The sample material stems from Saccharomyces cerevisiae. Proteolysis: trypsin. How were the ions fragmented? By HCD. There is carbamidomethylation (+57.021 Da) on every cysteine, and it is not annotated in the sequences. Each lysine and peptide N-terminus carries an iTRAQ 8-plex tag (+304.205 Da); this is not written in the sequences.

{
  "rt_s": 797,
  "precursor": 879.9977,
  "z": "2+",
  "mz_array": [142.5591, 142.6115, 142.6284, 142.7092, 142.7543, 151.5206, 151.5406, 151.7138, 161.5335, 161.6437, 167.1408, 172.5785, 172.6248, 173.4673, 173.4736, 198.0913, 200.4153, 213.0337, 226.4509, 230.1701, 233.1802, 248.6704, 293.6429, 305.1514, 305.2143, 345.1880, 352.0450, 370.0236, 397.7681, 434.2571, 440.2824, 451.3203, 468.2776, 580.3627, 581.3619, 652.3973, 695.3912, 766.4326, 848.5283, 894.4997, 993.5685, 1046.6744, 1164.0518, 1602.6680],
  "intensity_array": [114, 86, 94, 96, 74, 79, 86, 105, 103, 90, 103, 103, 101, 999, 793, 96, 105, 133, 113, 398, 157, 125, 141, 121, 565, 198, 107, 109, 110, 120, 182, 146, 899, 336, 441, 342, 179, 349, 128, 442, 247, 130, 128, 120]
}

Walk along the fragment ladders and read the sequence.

With a charge of 2+, the precursor at m/z 879.9977 amounts to 1757.981 Da as a neutral molecule.

y ladder from the C-terminus, baseline water + proton = 19.018:
y1 451.3203: +432.3025 = K(+304.21)
y2 580.3627: +129.0424 = E
y3 695.3912: +115.0285 = D
Beyond the last y ion, up to the whole peptide (MH+): 1063.60 = an unread stretch

b series read N-terminus first; origin at a proton (1.007):
b1 468.2776: +467.2703 = Y with the terminal +304.21
b2 581.3619: +113.0843 = L/I
b3 652.3973: +71.0354 = A
b5 894.4997: +242.1024 = a gap that may be N + Q (this step gives no order)
b6 993.5685: +99.0688 = V

The complement of y 695.3912 lies 71.04 from b 993.5685: A

Result: YLA[242.1024]VADEK, incomplete where a mass is shown. Mass does not tell L from I, so L stands for either.

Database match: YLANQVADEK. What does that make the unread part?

NQ weighs 242.102, for the gap of 242.1024.
Peptide mass: 1757.977 Da (calculated).

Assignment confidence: 0.99
Peak assignments: 451.3203 -> y1+ | 580.3627 -> y2+ | 695.3912 -> y3+ | 468.2776 -> b1+ | 581.3619 -> b2+ | 652.3973 -> b3+ | 894.4997 -> b5+ | 993.5685 -> b6+ | 440.2824 -> a1+ | 305.2143 -> tag ion